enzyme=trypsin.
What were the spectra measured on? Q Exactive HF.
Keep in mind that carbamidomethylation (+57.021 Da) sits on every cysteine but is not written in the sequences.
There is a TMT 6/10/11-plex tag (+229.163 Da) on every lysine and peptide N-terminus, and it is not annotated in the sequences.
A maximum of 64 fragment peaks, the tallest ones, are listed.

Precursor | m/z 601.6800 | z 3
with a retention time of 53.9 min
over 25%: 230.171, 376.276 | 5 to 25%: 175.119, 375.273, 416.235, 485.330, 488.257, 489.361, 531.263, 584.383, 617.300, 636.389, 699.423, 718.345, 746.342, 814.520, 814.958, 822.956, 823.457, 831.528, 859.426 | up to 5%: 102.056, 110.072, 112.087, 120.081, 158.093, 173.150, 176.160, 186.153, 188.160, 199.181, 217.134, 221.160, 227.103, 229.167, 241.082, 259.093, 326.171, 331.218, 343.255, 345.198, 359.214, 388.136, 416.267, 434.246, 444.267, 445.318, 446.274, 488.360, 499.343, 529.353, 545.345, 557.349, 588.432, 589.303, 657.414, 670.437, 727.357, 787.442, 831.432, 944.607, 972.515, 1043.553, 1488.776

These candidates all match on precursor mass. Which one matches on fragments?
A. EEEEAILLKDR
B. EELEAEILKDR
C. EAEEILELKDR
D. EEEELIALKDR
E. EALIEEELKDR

Option D: EEEELIALKDR. Series b and y, matched ions: 8 for A, 5 for B, 4 for C, 13 for D and 4 for E.

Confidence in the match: 99%
Interpreted peaks: y1 at 175.119, y5 at 831.528, y5^2 at 416.267, y6 at 944.607, y7^2 at 529.353, b1 at 359.214, b2 at 488.257, b3 at 617.300, b4 at 746.342, b5 at 859.426, b6 at 972.515, b7 at 1043.553, b10^2 at 814.958, y1-NH3 at 158.093, a1 at 331.218, a3 at 589.303, a4 at 718.345, a5 at 831.432, internal EEE at 388.136, internal ALKD at 657.414, imm. E at 102.056, imm. R-NH3 at 112.087, whole tag at 230.171
Another precursor seems to contribute: LAAVDATM[Oxidation]NQVLASR [z=3] - y4 at 446.274, b3 at 485.330, y5 at 545.345, b5 at 699.423, y7 at 787.442